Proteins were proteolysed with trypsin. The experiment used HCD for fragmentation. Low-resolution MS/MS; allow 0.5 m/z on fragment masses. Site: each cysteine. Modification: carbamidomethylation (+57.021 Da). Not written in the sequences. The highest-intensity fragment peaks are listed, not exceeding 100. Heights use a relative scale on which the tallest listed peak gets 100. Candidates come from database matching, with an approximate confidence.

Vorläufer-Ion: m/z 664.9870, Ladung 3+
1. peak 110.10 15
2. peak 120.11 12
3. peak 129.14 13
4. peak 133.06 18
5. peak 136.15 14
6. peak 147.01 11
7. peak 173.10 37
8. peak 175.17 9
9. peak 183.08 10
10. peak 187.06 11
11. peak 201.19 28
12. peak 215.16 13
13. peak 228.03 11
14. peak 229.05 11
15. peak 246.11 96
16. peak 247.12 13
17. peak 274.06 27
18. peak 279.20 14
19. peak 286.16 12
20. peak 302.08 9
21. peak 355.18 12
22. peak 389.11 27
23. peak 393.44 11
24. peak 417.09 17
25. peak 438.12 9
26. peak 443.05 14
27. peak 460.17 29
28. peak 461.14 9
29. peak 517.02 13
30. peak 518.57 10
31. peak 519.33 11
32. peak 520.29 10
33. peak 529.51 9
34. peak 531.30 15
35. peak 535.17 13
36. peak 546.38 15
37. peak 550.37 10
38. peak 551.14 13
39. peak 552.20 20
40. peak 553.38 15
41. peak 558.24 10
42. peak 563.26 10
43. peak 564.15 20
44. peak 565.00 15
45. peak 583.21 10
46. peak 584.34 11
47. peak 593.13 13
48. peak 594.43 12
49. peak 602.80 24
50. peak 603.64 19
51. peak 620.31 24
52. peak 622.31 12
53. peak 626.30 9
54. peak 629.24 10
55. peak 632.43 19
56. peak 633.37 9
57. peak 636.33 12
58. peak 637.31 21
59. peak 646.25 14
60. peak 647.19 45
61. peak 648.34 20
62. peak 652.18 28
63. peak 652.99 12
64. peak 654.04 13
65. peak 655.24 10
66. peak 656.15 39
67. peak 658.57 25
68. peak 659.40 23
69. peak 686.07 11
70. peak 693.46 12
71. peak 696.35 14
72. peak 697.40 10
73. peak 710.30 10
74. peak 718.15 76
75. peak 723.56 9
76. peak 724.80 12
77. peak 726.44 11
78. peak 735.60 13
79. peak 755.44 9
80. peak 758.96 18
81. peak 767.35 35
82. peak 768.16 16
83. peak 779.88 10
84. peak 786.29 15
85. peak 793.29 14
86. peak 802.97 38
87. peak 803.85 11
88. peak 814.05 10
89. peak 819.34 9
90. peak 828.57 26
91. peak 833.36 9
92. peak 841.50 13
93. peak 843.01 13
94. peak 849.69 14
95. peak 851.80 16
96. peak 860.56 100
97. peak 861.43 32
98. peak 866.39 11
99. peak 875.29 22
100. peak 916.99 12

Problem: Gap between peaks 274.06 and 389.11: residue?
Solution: Gap: 115.05 | Match: aspartate (D) | Residue mass: 115.03

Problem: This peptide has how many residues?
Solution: The peptide is 17 residues long.

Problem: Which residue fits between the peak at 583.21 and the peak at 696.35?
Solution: The match is leucine or isoleucine (L/I): gap 113.14, residue mass 113.08.

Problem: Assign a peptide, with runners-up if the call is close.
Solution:
1. CIDAVMVLGNSHLFM(ox)NR	0.99

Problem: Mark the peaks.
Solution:
mz,ion
110.10,Imm-H
120.11,Imm-F
133.06,a1
175.17,y1
246.11,a2
274.06,b2
389.11,b3
460.17,b4
461.14,b4 isotope
546.38,y9++
583.21,y4
602.80,y10++
696.35,y5
718.15,y12++
767.35,y13++
802.97,y14++
833.36,y6
860.56,y15++
916.99,y16++

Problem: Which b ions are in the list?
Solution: b2, b3 and b4.